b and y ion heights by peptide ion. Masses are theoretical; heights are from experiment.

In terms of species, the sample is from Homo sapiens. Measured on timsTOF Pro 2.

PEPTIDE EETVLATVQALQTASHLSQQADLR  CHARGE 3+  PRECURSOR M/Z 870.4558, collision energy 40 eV
663.842[1786] y12++
817.416[5000] y7
819.932[8931] y15++
883.961[3928] y16++
984.019[6963] y18++
1019.537[2322] y19++
1067.559[8394] y9
1076.079[5000] y20++
1154.591[10000] y10

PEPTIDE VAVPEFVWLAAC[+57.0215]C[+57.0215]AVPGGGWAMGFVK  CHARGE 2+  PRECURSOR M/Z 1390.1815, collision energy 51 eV
450.271[5513] y4
652.349[7437] y6
742.413[2693] b7
1041.577[3589] b9
1106.545[10000] y11
1183.651[5000] b11
1205.614[4231] y12
1673.818[1410] b15

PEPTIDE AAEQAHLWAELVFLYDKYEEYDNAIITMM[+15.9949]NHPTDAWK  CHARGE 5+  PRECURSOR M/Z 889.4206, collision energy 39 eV
333.192[748] y2
400.183[1632] b4
404.229[7007] y3
489.743[681] b9++
519.256[3062] y4
554.265[3877] b10++
558.251[4829] y9++
608.279[1565] b6
610.807[10000] b11++
623.771[4626] y10++
660.341[3809] b12++
674.295[5645] y11++
717.357[816] y6
721.363[4082] b7
730.837[2449] y12++
733.875[1632] b13++
787.379[2993] y13++
790.417[3130] b14++
822.897[3809] y14++
907.442[3333] b8
1075.041[3877] b18++
1107.522[1428] b10
1115.494[1565] y9
1139.563[2109] b19++
1148.006[3062] y19++
1204.084[4150] b20++
1220.606[2585] b11
1246.534[816] y10
1319.674[681] b12
1343.129[816] b22++
1347.582[1837] y11
1435.669[3062] b24++
1460.666[1565] y12
1466.743[1904] b13
1579.827[681] b14

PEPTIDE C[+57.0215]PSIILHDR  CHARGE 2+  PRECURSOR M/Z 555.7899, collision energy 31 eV
258.091[6411] b2
290.146[1410] y2
345.123[6538] b3
427.205[1410] y3
458.207[7051] b4
540.289[7822] y4
653.373[10000] y5
766.457[1282] y6
853.489[1666] y7
950.542[4871] y8

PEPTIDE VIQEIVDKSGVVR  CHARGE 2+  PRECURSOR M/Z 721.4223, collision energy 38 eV
274.187[1448] y2
341.218[1517] b3
430.277[2207] y4
470.261[5312] b4
517.309[3723] y5
583.345[2896] b5
645.404[3794] y6
760.431[759] y7
859.500[10000] y8
972.584[3586] y9
1012.567[690] b9
1101.626[2827] y10
1229.685[1379] y11

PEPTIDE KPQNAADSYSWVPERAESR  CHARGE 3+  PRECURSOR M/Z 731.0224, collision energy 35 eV
270.150[2500] b5++
406.698[3000] b8++
531.746[10000] b10++
608.807[1750] y10++
725.358[3250] b7
733.855[1250] y12++
791.368[6001] y13++
826.887[2749] y14++
919.427[1250] y16++
965.458[8999] b17++
975.453[3250] b9
1031.983[5625] y18++

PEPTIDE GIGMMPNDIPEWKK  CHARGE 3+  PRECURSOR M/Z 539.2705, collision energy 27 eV
275.208[4753] y2
461.287[2377] y3
490.215[1287] b5
563.798[10000] y9++
590.330[3960] y4
629.318[4158] y10++
687.382[4753] y5
800.466[2673] y6
816.338[1089] b8
1029.536[4653] y8
1126.589[3862] y9

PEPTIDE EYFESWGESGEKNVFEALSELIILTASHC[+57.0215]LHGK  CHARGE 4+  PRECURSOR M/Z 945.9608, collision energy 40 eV
293.113[3416] b2
341.193[1708] y3
419.703[4553] y7++
440.182[2603] b3
454.277[2195] y4
455.222[894] y8++
505.745[6260] y9++
569.224[3660] b4
614.308[2927] y5
618.830[5205] y11++
656.256[1951] b5
675.372[3333] y12++
715.299[3333] b12++
731.914[813] y13++
751.367[6421] y6
772.320[4146] b13++
796.435[3740] y14++
821.855[3660] b14++
838.399[894] y7
839.951[5205] y15++
896.493[2114] y16++
909.436[3171] y8
932.011[4146] y17++
996.533[2847] y18++
1010.484[6504] y9
1070.067[10000] y19++
1119.601[3416] y20++
1123.568[1057] y10
1176.623[1951] y21++
1216.550[813] b21++
1236.652[4878] y11
1301.496[813] b11
1333.702[1626] y24++
1349.736[813] y12
1436.700[1219] b25++
1543.634[3496] b13
1642.702[894] b14

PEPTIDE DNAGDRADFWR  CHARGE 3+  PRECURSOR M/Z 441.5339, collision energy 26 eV
361.198[1364] y2
425.720[3408] y6++
483.233[10000] y7++
508.267[5908] y3
511.744[7271] y8++
547.262[7271] y9++
623.294[1136] y4
694.331[1136] y5

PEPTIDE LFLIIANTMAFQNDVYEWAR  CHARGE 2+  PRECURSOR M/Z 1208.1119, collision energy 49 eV
246.156[4106] y2
261.160[3052] b2
374.244[8525] b3
432.235[10000] y3
487.328[4736] b4
561.278[7158] y4
600.412[5366] b5
671.449[9790] b6
724.341[4946] y5
785.492[4631] b7
823.410[1053] y6
886.540[3264] b8
938.437[2842] y7
1017.580[1053] b9
1052.480[2842] y8
1088.617[6631] b10
1180.538[6211] y9
1327.607[4526] y10
1363.744[2632] b12
1398.644[2632] y11
1477.787[5264] b13
1529.684[2106] y12

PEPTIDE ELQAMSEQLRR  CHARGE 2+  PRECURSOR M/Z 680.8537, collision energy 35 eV
331.220[3750] y2
444.304[6787] y3
572.363[2500] y4
660.302[6069] b6
788.437[5713] y6
789.345[10000] b7
1186.589[9106] b10

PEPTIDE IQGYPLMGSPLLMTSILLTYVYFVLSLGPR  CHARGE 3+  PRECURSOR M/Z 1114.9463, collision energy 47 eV
242.150[759] b2
272.172[728] y2
299.171[2881] b3
329.193[3796] y3
442.277[3291] y4
462.235[3196] b4
529.309[10000] y5
642.393[3765] y6
672.372[411] b6
707.890[1898] y12++
741.462[1487] y7
803.412[1677] b7
860.433[1171] b8
888.530[1582] y8
947.466[823] b9
971.556[316] y17++
1051.594[2057] y9
1093.618[411] y19++
1150.662[2089] y10
1157.602[1550] b11
1198.687[1993] y21++
1270.686[1868] b12
1270.714[1614] y23++
1313.725[759] y11
1401.727[1519] b13
1414.773[1519] y12
1441.302[1993] y26++
1527.857[1582] y13
1589.807[1646] b15
1640.941[316] y14

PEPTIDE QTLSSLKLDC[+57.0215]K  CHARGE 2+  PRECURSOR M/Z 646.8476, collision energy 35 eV
230.114[10000] b2
307.143[3142] y2
535.254[7285] y4
663.349[5571] y5
776.433[1571] y6
863.466[1428] y7
950.498[1571] y8
986.552[3428] b9
1063.582[3857] y9
1164.629[6284] y10

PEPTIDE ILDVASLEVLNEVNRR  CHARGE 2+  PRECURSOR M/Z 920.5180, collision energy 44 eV
342.202[10000] b3
512.308[4666] b5
544.331[3201] y4
787.417[3467] y6
841.467[3066] b8
999.569[2800] y8
1128.612[1333] y9